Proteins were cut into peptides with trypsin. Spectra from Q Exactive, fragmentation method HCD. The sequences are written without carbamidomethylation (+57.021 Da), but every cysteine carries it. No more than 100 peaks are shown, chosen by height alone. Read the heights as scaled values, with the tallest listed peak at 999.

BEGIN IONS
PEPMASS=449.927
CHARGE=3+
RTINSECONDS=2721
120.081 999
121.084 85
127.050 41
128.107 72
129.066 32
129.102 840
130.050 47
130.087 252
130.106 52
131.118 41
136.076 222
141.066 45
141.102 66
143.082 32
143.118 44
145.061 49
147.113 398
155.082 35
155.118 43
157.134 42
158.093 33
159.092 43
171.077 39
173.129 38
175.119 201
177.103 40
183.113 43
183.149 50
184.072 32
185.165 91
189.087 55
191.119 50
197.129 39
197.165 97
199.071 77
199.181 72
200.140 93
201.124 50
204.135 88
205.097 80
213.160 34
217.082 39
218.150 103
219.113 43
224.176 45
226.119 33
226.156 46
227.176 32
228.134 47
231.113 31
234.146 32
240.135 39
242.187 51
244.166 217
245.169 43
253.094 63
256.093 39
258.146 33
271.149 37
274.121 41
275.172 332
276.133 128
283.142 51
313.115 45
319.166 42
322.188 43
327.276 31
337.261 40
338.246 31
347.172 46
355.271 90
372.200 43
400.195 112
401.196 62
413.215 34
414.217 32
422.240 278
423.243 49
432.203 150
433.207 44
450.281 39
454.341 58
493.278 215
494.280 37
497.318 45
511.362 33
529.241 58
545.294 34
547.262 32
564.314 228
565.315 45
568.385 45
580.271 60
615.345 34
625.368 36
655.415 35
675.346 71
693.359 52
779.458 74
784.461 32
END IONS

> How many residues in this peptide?
It contains 14 residues.

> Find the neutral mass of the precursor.
Neutral mass = 3 × (m/z − 1.00728) = 1346.759 Da.

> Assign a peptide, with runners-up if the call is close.
* KIIVGGSEAAFGAK (prob. 99%)

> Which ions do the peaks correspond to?
120.081 imm. F, 121.084 imm. F isotope, 127.050 internal-GS-H2O, 129.066 internal-GA, 129.102 y1-H2O, 130.087 y1-NH3, 130.106 y1-H2O isotope, 143.082 internal-AA, 145.061 internal-GS, 147.113 y1, 177.103 internal-FG-CO, 185.165 internal-IV-CO, 189.087 internal-SE-CO, 191.119 internal-AF-CO, 199.071 internal-SE-H2O, 199.181 internal-II-CO, 200.140 y2-H2O, 201.124 y2-NH3, 205.097 internal-FG, 213.160 internal-IV, 217.082 internal-SE, 218.150 y2, 219.113 internal-AF, 224.176 b2-H2O, 227.176 internal-II, 242.187 b2, 258.146 y3-NH3, 275.172 y3, 276.133 internal-AFG, 327.276 a3, 337.261 b3-H2O, 338.246 b3-NH3, 347.172 internal-AAFG, 355.271 b3, 422.240 y4, 423.243 y4 isotope, 454.341 b4, 493.278 y5, 494.280 y5 isotope, 511.362 b5, 564.314 y6, 565.315 y6 isotope, 568.385 b6, 655.415 b7, 675.346 y7-H2O, 693.359 y7, 784.461 b8

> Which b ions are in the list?
b2, b3, b4, b5, b6, b7 and b8.

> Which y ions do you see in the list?
y1, y2, y3, y4, y5, y6 and y7.

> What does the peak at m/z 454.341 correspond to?
Identity of m/z 454.341: b4 - the first 4 residues (KIIV), charge 1+.